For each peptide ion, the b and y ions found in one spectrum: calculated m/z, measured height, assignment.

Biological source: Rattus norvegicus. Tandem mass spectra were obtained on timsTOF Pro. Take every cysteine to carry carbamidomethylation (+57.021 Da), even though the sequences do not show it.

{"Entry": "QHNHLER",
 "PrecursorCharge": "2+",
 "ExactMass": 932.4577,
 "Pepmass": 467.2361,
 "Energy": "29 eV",
 "mass_to_charge": [304.16,417.25,554.30,630.31,668.35,759.35,805.41],
 "intensity": [36.99,37.89,51.12,40.19,100.00,26.49,29.22],
 "ann": ["y2","y3","y4","b5","y5","b6","y6"]}

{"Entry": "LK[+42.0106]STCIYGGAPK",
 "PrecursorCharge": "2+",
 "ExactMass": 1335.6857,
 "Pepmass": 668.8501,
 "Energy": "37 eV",
 "mass_to_charge": [244.17,284.20,315.20,371.23,372.22,429.25,472.28,592.31,632.31,705.39,745.39,865.42,966.47,1022.50,1053.50,1223.61],
 "intensity": [50.63,71.24,42.92,39.92,39.92,51.07,31.76,58.79,40.77,26.61,8.15,19.31,41.21,24.46,100.00,8.58],
 "ann": ["y2","b2","y3","b3","y4","y5","b4","y6","b5","y7","b6","y8","y9","b9","y10","y11"]}

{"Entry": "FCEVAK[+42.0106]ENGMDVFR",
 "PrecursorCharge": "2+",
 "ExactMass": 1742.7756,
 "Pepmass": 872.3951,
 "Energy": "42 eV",
 "mass_to_charge": [308.11,322.19,421.26,437.15,536.22,536.28,607.25,667.32,724.34,777.36,838.39,906.40,967.43,1020.45,1137.54,1208.51,1208.57,1307.64,1436.68],
 "intensity": [38.38,46.48,42.16,83.25,52.98,67.04,58.94,60.55,44.34,100.00,48.12,10.81,28.64,7.57,4.86,24.33,39.99,26.49,27.03],
 "ann": ["b2","y2","y3","b3","b4","y4","b5","y5","y6","b6","y7","b7","y8","b8","y9","b10","y10","y11","y12"]}

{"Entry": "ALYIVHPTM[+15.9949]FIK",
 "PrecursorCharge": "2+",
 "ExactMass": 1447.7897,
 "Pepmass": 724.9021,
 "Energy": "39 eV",
 "mass_to_charge": [461.28,560.34,655.35,697.40,752.40,889.46,988.53,1264.68],
 "intensity": [27.86,100.00,75.93,25.32,83.54,11.40,29.13,50.63],
 "ann": ["b4","b5","y5","b6","y6","y7","y8","y10"]}

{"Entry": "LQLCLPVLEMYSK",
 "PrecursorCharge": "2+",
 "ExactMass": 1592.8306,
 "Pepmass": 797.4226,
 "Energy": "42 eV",
 "mass_to_charge": [242.15,355.23,515.26,528.25,628.35,657.29,725.40,770.38,869.44,966.50,1079.58,1239.61,1352.70],
 "intensity": [34.42,60.64,55.76,18.03,28.69,40.16,42.63,9.84,51.66,100.00,54.10,36.06,15.58],
 "ann": ["b2","b3","b4","y4","b5","y5","b6","y6","y7","y8","y9","y10","y11"]}

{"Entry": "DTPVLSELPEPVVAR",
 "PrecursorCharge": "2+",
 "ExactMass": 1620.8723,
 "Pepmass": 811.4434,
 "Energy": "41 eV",
 "mass_to_charge": [413.20,526.29,541.35,742.36,767.44,855.45,880.53,952.50,1009.57,1096.60,1209.68],
 "intensity": [57.76,31.88,46.56,62.94,100.00,82.76,74.12,19.82,15.52,50.00,9.48],
 "ann": ["b4","b5","y5","b7","y7","b8","y8","b9","y9","y10","y11"]}

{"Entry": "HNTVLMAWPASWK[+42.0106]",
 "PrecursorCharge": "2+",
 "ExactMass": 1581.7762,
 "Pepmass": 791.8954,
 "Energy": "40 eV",
 "mass_to_charge": [252.11,353.16,452.23,533.27,565.31,630.32,696.35,767.39,816.40,887.44,953.47,1018.48,1131.57,1230.63,1331.68],
 "intensity": [57.52,65.48,21.24,85.84,65.48,100.00,64.60,8.85,38.06,59.28,52.20,47.78,38.94,55.76,30.08],
 "ann": ["b2","b3","b4","y4","b5","y5","b6","b7","y6","y7","b8","y8","y9","y10","y11"]}

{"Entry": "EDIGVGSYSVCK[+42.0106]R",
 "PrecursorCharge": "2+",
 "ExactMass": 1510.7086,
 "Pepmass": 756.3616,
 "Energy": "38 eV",
 "mass_to_charge": [345.22,358.16,415.18,505.26,514.25,604.32,658.30,691.36,854.42,908.40,941.45,998.47,1097.54,1154.56],
 "intensity": [27.51,33.86,100.00,29.64,31.23,30.69,47.09,54.49,23.80,11.11,17.46,63.48,40.21,35.99],
 "ann": ["y2","b3","b4","y3","b5","y4","b7","y5","y6","b9","y7","y8","y9","y10"]}

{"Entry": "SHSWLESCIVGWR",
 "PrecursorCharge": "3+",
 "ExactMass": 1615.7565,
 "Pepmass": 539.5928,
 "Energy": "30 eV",
 "mass_to_charge": [312.13,418.22,498.21,517.29,611.29,630.37,740.34,790.40,827.37,877.43,987.40],
 "intensity": [57.28,60.89,9.09,50.00,63.62,60.01,100.00,39.09,20.00,55.47,57.28],
 "ann": ["b3","y3","b4","y4","b5","y5","b6","y6","b7","y7","b8"]}

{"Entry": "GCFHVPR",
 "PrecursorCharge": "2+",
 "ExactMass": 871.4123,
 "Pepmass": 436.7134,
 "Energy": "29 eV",
 "mass_to_charge": [218.06,272.17,365.13,371.24,502.19,508.30,601.26,655.37],
 "intensity": [32.50,45.00,40.99,100.00,64.99,89.50,24.50,56.49],
 "ann": ["b2","y2","b3","y3","b4","y4","b5","y5"]}

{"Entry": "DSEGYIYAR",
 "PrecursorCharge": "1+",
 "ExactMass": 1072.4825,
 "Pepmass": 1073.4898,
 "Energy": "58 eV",
 "mass_to_charge": [332.11,389.13,409.22,522.30,552.19,665.28,685.37,742.39,828.34,871.43,899.38,958.46],
 "intensity": [70.61,66.26,32.50,38.75,57.52,100.00,36.87,31.88,25.00,39.38,32.50,80.62],
 "ann": ["b3","b4","y3","y4","b5","b6","y5","y6","b7","y7","b8","y8"]}

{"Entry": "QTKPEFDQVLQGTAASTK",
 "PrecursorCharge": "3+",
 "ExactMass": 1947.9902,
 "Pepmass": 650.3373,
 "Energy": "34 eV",
 "mass_to_charge": [335.19,477.27,487.73,578.31,593.81,635.34,686.35,731.37,763.39,796.40,846.40,876.48,974.46,975.55,1073.53],
 "intensity": [5.42,100.00,56.01,16.26,63.23,27.71,36.13,5.42,71.09,67.48,27.71,92.19,34.94,11.44,6.02],
 "ann": ["y3","y5","b8++","y6","b10++","y7","b12++","b6","y8","y15++","b7","y9","b8","y10","b9"]}